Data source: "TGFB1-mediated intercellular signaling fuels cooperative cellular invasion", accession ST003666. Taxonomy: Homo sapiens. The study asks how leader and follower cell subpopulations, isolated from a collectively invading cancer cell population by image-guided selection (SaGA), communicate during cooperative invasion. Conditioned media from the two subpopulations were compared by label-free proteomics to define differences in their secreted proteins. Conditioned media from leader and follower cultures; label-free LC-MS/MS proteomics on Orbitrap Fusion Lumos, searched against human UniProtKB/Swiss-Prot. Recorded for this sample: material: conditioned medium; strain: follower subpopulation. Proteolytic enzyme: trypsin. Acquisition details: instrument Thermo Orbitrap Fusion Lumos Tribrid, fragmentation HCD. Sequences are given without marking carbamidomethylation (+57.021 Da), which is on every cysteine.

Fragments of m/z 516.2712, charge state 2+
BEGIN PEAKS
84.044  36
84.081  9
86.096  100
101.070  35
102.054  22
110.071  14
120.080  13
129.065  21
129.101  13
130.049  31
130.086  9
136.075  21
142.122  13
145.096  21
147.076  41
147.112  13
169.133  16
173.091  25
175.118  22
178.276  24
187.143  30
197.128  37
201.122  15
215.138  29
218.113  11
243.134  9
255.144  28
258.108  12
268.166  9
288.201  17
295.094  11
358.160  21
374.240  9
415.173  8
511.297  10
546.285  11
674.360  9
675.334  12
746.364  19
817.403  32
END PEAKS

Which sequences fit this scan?
LTAAEEELR, confident, 99%

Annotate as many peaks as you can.
y(1) (175.118), y(2) (288.201), y(4) (546.285), y(5) (675.334), y(6) (746.364), y(7) (817.403), b(2) (215.138), b(2)-H2O (197.128), b(3)-H2O (268.166), a(2) (187.143), immonium E-H2O (84.044), immonium L/I (86.096), immonium E (102.054)

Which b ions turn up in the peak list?
b2.

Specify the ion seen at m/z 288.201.
The identity of the m/z 288.201 peak is y(2): the last 2 residues (LR), charge 1+.

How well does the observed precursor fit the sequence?
The computed m/z is 516.2720; the error is therefore -1.6 ppm.

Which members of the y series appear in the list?
y1, y2, y4, y5, y6 and y7.